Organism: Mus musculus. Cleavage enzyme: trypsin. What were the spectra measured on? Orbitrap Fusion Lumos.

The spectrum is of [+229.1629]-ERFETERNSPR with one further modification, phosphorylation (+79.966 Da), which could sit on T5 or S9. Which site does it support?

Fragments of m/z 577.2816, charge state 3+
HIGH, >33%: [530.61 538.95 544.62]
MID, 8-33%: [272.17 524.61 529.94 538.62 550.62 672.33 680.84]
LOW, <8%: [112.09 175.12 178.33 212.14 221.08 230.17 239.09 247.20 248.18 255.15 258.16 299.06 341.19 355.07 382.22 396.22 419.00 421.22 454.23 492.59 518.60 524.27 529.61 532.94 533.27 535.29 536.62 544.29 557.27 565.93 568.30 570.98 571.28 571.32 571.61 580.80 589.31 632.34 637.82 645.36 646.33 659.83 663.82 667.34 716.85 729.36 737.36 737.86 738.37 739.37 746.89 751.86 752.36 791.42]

Modification at S9 explains b7++ at 589.31 and b8++ at 646.33; modification at T5 does not. [+229.1629]-ERFETERNS[+79.9663]PR, with S9 as the site.

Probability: 0.99
Fragment assignments:
175.12	y1
272.17	y2
258.16	b2++
791.42	b4
396.22	b4++
589.31	b7++
646.33	b8++
255.15	y2-NH3
341.19	y3-H3PO4
421.22	y7-H3PO4++
645.36	b3-NH3
580.80	b7-NH3++
637.82	b8-NH3++
680.84	b9-H3PO4++
544.62	parent-H3PO4+++
571.28	parent-H2O+++
571.61	parent-NH3+++
112.09	imm. R-NH3
230.17	whole tag